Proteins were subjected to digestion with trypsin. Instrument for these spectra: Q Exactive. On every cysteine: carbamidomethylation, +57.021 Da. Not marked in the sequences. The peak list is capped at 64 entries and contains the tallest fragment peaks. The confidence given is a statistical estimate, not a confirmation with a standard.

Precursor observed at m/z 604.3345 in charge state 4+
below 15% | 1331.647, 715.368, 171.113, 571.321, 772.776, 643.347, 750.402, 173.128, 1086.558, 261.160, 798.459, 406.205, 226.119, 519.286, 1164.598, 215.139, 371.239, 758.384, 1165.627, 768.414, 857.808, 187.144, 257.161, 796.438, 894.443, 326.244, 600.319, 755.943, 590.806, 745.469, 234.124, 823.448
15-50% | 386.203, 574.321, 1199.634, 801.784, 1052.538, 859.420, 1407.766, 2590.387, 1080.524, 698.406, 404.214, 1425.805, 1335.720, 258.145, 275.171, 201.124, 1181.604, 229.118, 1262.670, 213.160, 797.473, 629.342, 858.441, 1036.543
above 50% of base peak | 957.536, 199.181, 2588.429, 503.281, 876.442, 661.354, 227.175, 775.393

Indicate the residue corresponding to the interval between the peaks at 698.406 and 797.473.
They sit 99.067 apart, and that matches valine (V) (residue mass 99.068).

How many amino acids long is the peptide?
The peptide has 22 residues.

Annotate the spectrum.
275.171 y2 +QK; 404.214 y3 +E; 503.281 y4 +V; 574.321 y5 +A; 661.354 y6 +S; 775.393 y7 +N; 876.442 y8 +T; 227.175 b2 +LI; 698.406 b6; 797.473 b7 +V; 1425.805 b13; 257.161 y2-18; 258.145 y2-17; 386.203 y3-18; 643.347 y6-18; 858.441 y8-18; 859.420 y8-17; 1407.766 b13-18; 199.181 a2; 171.113 internal GI; 173.128 internal SI-28; 187.144 internal IT-28; 201.124 internal SI; 215.139 internal IT; 229.118 internal LD

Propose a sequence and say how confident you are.
LILDKDVKGIENSITNSAVEQK (very strong)

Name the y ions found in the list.
y2, y3, y4, y5, y6, y7 and y8.

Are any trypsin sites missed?
n = 2; after K5 and K8.

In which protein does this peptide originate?
Chorismate mutase (ARO7, Q59TS4), residues 177 to 198.